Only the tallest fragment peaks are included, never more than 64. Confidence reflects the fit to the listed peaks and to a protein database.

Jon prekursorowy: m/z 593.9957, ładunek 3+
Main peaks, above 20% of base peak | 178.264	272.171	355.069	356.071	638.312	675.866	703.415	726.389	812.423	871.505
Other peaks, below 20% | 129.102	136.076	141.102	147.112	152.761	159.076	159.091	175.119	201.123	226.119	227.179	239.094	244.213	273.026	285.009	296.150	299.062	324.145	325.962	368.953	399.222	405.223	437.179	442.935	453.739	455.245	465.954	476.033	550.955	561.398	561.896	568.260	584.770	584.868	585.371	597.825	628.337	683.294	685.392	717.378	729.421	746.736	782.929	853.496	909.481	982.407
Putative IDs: {"KIQFSVPAPPSQLDPR": "90%"}
Mods: none | Monoisotopic mass: 1778.9679 Da | Share of listed intensity explained: 36% | Protein: Protein phosphatase 1 regulatory subunit 1B (Ppp1r1b, Q60829) | Protein's organism: Mus musculus | Precursor neutral mass: 1778.965 Da
Fragment matches: y1 (175.119); y2 (272.171); y8++ (455.245); y5 (628.337); int PPSQLD (638.312); b6 (703.415); y7 (812.423); b8-H2O (853.496); b8 (871.505); y8 (909.481)

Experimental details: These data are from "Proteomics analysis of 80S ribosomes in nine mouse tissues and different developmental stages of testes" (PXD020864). The sample was prepared from Mus musculus. Conditions of this sample: material: brain; time: adult; extract: 80S ribosome (monosome) proteins. Protein digestion was performed with trypsin. The measurements used Orbitrap Fusion Lumos as the mass spectrometer and HCD for fragmentation.